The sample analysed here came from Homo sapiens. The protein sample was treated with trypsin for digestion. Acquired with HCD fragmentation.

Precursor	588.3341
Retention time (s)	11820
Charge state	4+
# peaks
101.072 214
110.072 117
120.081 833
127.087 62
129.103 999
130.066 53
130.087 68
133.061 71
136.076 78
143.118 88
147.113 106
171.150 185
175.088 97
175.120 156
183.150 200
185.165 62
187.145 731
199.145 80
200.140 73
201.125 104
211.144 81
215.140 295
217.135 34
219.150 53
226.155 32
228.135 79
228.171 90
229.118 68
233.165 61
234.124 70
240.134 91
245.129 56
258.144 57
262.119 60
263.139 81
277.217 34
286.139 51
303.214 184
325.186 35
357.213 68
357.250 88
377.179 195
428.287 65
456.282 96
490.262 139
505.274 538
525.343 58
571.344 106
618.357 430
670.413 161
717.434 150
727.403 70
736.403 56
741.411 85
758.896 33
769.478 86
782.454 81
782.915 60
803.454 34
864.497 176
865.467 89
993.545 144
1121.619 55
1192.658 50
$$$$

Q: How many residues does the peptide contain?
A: Peptide length = 20 residues.

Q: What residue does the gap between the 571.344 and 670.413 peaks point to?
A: The step is 99.069; valine (V) has residue mass 99.068 and matches it.

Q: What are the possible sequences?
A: {"TLVKEVVQNFAKEFVISDRK": "99%"}

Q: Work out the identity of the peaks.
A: 147.113 is y1; 303.214 is y2; 505.274 is y4; 618.357 is y5; 717.434 is y6; 864.497 is y7; 993.545 is y8; 1121.619 is y9; 1192.658 is y10; 727.403 is y12^2; 215.140 is b2; 571.344 is b5; 670.413 is b6; 769.478 is b7; 129.103 is y1-H2O; 130.087 is y1-NH3; 782.915 is y13-NH3^2; 187.145 is a2; 171.150 is int. VV-CO; 199.145 is int. VV; 200.140 is int. AK; 201.125 is int. IS; 228.135 is int. VQ; 228.171 is int. VK; 229.118 is int. EV; 234.124 is int. NF-CO; 240.134 is int. KE-H2O; 258.144 is int. KE; 262.119 is int. NF; 357.213 is int. VKE; 456.282 is int. VKEV; 101.072 is imm. Q; 120.081 is imm. F